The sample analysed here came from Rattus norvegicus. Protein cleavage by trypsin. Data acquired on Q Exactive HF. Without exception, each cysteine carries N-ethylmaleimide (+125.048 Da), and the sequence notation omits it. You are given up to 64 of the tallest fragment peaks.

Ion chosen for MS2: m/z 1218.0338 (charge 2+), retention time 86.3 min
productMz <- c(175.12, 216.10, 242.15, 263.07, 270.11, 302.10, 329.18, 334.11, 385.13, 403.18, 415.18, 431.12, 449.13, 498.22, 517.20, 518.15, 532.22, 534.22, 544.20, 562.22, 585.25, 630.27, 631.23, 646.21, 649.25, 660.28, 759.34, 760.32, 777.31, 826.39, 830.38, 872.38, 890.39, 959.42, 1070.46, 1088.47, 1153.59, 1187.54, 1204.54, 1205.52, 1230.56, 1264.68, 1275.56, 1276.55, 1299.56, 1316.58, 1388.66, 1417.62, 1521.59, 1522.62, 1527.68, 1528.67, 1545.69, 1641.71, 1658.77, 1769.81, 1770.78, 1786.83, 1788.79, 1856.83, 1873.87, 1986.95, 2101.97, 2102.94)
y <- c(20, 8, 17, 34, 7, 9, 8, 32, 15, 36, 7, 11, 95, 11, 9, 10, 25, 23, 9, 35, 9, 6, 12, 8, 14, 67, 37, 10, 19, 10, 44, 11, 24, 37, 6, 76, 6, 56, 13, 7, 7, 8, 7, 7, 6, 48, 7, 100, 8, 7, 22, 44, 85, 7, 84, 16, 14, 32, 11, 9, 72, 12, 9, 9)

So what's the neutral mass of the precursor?
By the relation M = (m/z − 1.00728) × 2, M is 2434.053 Da.

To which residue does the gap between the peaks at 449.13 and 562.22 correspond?
The residue matching the gap of 113.09 is leucine or isoleucine (L/I), residue mass 113.08.

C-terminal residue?
R, arginine.

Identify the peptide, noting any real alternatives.
M[+15.9949]DADLSQLQTEVEEAVQECR
Posterior probability: 99%

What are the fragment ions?
- 175.12: y1 +R
- 403.18: y2 +C
- 532.22: y3 +E
- 660.28: y4 +Q
- 759.34: y5 +V
- 830.38: y6 +A
- 959.42: y7 +E
- 1088.47: y8 +E
- 1187.54: y9 +V
- 1316.58: y10 +E
- 1417.62: y11 +T
- 1545.69: y12 +Q
- 1658.77: y13 +L
- 1786.83: y14 +Q
- 1873.87: y15 +S
- 1986.95: y16 +L
- 2101.97: y17 +D
- 263.07: b2 +M[+15.9949]D
- 334.11: b3 +A
- 449.13: b4 +D
- 562.22: b5 +L
- 649.25: b6 +S
- 777.31: b7 +Q
- 890.39: b8 +L
- 1070.46: y8-H2O
- 1527.68: y12-H2O
- 1528.67: y12-NH3
- 1769.81: y14-NH3
- 1856.83: y15-NH3
- 270.11: b3-CH4SO
- 385.13: b4-CH4SO
- 431.12: b4-H2O
- 498.22: b5-CH4SO
- 544.20: b5-H2O
- 585.25: b6-CH4SO
- 631.23: b6-H2O
- 826.39: b8-CH4SO
- 872.38: b8-H2O
- 534.22: a5
- 216.10: int. SQ
- 242.15: int. QL
- 302.10: int. DAD
- 329.18: int. LSQ
- 415.18: int. DADL

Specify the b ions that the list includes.
b2, b3, b4, b5, b6, b7 and b8.

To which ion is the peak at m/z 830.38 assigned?
m/z 830.38 is labelled y6, which refers to the last 6 residues (AVQECR), charge 1+.